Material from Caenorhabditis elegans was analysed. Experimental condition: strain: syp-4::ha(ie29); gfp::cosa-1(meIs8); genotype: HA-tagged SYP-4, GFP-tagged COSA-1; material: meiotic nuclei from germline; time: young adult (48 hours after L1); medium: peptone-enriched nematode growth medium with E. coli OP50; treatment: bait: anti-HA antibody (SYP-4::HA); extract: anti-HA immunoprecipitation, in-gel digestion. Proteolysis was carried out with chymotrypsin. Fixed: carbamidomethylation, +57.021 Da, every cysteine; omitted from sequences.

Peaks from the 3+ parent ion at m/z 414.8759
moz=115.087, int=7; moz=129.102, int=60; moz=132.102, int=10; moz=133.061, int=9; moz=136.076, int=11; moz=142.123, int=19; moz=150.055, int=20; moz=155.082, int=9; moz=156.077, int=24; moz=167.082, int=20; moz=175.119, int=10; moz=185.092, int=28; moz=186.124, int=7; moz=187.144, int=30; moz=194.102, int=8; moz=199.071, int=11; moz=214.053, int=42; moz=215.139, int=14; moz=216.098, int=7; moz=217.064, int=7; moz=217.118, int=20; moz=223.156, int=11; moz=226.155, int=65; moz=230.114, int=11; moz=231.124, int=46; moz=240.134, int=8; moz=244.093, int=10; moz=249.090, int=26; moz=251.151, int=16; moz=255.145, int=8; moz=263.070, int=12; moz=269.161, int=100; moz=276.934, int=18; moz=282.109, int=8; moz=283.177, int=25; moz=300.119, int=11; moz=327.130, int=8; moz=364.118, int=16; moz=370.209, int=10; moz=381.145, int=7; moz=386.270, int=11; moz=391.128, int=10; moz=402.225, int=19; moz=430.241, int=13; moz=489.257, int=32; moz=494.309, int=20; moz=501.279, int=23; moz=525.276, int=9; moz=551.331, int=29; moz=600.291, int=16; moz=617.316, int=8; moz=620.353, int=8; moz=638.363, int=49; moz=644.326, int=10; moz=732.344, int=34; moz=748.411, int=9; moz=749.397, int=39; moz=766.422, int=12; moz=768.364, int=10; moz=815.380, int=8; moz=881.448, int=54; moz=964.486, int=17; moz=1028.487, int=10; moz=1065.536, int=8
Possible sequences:
  ITM[Oxidation]DQSGPKHL [very strong, 99%]
Elemental formula: C52H87N15O18S
Precursor mass error: -1.2 ppm
Bonds covered: 8 of 10
Taxon: Caenorhabditis elegans
Stretches of unproven order: I1-T2, P8-K9
Peak labels: 132.102 -> y1; 269.161 -> y2; 494.309 -> y4; 551.331 -> y5; 638.363 -> y6; 766.422 -> y7; 881.448 -> y8; 1028.487 -> y9; 215.139 -> b2; 251.151 -> y2-H2O; 620.353 -> y6-H2O; 748.411 -> y7-H2O; 749.397 -> y7-NH3; 964.486 -> y9-CH4SO; 1065.536 -> y10-CH4SO; 187.144 -> a2; 283.177 -> int. GPK; 364.118 -> int. TM[Oxidation]D; 370.209 -> int. SGPK; 391.128 -> int. M[Oxidation]DQ